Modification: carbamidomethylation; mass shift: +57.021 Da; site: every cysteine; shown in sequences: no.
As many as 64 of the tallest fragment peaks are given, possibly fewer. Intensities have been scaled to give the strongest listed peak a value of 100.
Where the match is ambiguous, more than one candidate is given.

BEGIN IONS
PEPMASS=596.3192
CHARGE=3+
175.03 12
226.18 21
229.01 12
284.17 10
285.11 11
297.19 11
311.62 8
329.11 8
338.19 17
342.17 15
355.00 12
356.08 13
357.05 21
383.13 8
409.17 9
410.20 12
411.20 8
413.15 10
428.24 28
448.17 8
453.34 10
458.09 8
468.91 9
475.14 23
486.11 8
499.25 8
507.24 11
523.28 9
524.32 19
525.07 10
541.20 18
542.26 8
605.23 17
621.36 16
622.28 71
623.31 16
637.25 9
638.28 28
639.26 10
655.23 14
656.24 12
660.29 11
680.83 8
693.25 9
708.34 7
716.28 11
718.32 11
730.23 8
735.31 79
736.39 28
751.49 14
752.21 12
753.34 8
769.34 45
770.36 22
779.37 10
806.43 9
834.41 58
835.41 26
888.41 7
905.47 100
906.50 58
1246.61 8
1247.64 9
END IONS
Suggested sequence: MPQALNNIAVIFHYR (almost certain, 99%)
Modified residues: none | Elemental formula: C82H127N23O20S | Calculated mass: 1785.9348 Da | Precursor error: +0.5 ppm | Cleavages seen: 13 of 14 | Source protein: Photosystem I assembly protein Ycf3 (ycf3, Q10W18) | Organism: Trichodesmium erythraeum | Neutral mass: 1785.936 Da
Marked peaks: 175.03 (y1) | 229.01 (b2) | 311.62 (y4^2+) | 329.11 (a3) | 338.19 (y2) | 357.05 (b3) | 410.20 (b4-H2O) | 428.24 (b4) | 453.34 (y7^2+) | 458.09 (y3-NH3) | 475.14 (y3) | 523.28 (b5-H2O) | 541.20 (b5) | 542.26 (b5 isotope) | 605.23 (y4-NH3) | 622.28 (y4) | 623.31 (y4 isotope) | 637.25 (b6-H2O) | 638.28 (b6-NH3) | 639.26 (b6-NH3 isotope) | 655.23 (b6) | 680.83 (y11^2+) | 716.28 (y12^2+ or b13-H2O^2+) | 718.32 (y5-NH3) | 735.31 (y5) | 736.39 (y5 isotope) | 769.34 (b7) | 770.36 (b7 isotope) | 834.41 (y6) | 835.41 (y6 isotope) | 888.41 (y7-NH3) | 905.47 (y7) | 906.50 (y7 isotope) | 1246.61 (y10)

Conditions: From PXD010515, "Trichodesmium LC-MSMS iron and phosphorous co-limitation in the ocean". Sample from Trichodesmium erythraeum IMS101. Sample conditions: strain: IMS101. Proteolysis was carried out with trypsin. The instrument was Orbitrap Fusion. MS2 resolution: low (0.5 m/z tolerance).